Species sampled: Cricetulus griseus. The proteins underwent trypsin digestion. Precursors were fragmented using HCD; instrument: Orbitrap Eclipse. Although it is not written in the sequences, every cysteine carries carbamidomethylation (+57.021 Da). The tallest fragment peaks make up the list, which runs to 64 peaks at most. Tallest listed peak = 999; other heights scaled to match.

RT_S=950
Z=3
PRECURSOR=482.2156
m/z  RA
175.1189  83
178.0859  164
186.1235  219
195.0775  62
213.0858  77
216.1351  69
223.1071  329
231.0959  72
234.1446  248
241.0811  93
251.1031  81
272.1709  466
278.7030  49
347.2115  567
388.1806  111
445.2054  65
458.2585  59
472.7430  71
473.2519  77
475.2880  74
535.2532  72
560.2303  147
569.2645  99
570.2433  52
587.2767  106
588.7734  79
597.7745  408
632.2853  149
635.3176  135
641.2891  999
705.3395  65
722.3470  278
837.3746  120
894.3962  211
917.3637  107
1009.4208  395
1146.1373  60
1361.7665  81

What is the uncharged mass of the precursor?
1443.625 Da, which is the difference m/z − 1.00728 multiplied by 3.

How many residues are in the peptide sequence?
Length: 13 residues.

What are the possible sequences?
* YSGKDGN[+0.9840]SCQLSK, probability 0.99

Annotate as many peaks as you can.
234.1446 is y2+; 475.2880 is y4+; 635.3176 is y5+; 722.3470 is y6+; 837.3746 is y7+; 894.3962 is y8+; 1009.4208 is y9+; 569.2645 is y10++; 597.7745 is y11++; 641.2891 is y12++; 251.1031 is b2+; 216.1351 is y2-H2O+; 458.2585 is y4-NH3+; 588.7734 is y11-H2O++; 632.2853 is y12-H2O++; 223.1071 is a2+; 186.1235 is int GK; 388.1806 is int SGKD

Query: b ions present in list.
b2.

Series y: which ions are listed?
y2, y4, y5, y6, y7, y8, y9, y10, y11 and y12.

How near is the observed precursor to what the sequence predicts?
The deviation from the calculated m/z of 482.2173 is -3.5 ppm.